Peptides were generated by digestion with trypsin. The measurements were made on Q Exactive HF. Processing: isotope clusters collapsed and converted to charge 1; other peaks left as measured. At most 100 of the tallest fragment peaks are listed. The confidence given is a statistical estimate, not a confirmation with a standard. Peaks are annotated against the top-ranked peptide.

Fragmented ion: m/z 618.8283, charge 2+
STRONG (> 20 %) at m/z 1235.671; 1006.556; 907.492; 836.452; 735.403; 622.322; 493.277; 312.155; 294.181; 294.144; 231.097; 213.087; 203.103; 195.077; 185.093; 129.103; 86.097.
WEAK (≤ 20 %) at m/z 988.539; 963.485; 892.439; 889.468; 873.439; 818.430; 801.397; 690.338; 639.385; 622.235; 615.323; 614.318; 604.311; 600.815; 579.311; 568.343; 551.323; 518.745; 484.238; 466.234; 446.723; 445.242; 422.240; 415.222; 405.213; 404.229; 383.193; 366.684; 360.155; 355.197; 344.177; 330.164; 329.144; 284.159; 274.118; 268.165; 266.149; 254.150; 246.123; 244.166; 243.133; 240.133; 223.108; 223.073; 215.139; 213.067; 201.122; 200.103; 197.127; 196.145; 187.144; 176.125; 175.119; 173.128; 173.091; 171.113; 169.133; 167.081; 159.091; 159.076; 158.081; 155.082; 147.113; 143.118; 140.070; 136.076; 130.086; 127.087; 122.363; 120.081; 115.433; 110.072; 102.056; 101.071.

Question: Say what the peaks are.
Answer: 147.113 y1 +K; 294.181 y2 +F; 422.240 y3 +Q; 493.277 y4 +A; 622.322 y5 +E; 735.403 y6 +L; 836.452 y7 +T; 907.492 y8 +A; 1006.556 y9 +V; 231.097 b2 +ET; 330.164 b3 +V; 129.103 y1-H2O; 130.086 y1-NH3; 404.229 y3-H2O; 405.213 y3-NH3; 604.311 y5-H2O; 889.468 y8-H2O; 445.242 y8-H2O++; 988.539 y9-H2O; 213.087 b2-H2O; 312.155 b3-H2O; 383.193 b4-H2O; 484.238 b5-H2O; 102.056 a1; 203.103 a2; 143.118 VA-CO internal; 155.082 AT-H2O internal; 171.113 VA internal; 173.091 AT internal; 173.128 TV-CO internal; 187.144 TL-CO internal; 197.127 TL-H2O internal; 200.103 AQ internal; 201.122 TV internal; 215.139 TL internal; 243.133 LE internal; 329.144 EAQ internal; 86.097 Imm-L/I; 101.071 Imm-Q; 120.081 Imm-F

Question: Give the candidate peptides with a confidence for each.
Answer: ETVATLEAQFK, probability 0.99

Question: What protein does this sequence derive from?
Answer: MEI5 protein (SMACR_08410, A0A8S8ZLR3), residues 344 to 354.